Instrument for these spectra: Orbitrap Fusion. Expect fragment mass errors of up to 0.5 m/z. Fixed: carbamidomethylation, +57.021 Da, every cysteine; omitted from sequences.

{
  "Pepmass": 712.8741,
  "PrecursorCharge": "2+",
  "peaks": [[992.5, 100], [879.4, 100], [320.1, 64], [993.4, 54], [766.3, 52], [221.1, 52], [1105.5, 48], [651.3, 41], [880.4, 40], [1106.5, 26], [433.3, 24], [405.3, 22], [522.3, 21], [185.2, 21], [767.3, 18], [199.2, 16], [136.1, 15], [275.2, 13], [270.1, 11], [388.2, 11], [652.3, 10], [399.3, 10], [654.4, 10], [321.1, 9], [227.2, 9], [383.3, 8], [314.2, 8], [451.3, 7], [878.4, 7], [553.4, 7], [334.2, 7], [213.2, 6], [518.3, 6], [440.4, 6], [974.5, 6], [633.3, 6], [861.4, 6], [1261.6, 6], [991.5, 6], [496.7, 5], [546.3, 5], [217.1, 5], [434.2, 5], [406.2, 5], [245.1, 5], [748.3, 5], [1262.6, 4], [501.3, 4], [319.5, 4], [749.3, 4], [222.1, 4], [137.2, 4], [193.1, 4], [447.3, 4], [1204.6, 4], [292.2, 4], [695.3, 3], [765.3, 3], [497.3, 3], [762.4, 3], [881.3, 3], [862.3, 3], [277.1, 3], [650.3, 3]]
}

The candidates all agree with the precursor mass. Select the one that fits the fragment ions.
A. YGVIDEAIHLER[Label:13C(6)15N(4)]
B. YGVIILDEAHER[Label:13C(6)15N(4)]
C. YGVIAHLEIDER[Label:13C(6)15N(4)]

B, that is, YGVIILDEAHER[Label:13C(6)15N(4)]. Match counts for b and y ions: 13 for A, 20 for B and 12 for C.

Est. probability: 99%
Matched peaks:
- y1+ +R[Label:13C(6)15N(4)], 185.2
- y2+ +E, 314.2
- y3+ +H, 451.3
- y4+ +A, 522.3
- y5+ +E, 651.3
- y6+ +D, 766.3
- y7+ +L, 879.4
- y7++, 440.4
- y8+ +I, 992.5
- y8++, 496.7
- y9+ +I, 1105.5
- y9++, 553.4
- y10+ +V, 1204.6
- y11+ +G, 1261.6
- b2+ +YG, 221.1
- b3+ +V, 320.1
- b4+ +I, 433.3
- b5+ +I, 546.3
- y5-H2O+, 633.3
- y6-H2O+, 748.3
- y7-H2O+, 861.4
- a2+, 193.1
- a3+, 292.2
- a4+, 405.3
- a5+, 518.3
- y5+ isotope, 652.3
- y6+ isotope, 767.3
- y7+ isotope, 880.4
- y8+ isotope, 993.4
- y9+ isotope, 1106.5
- y11+ isotope, 1262.6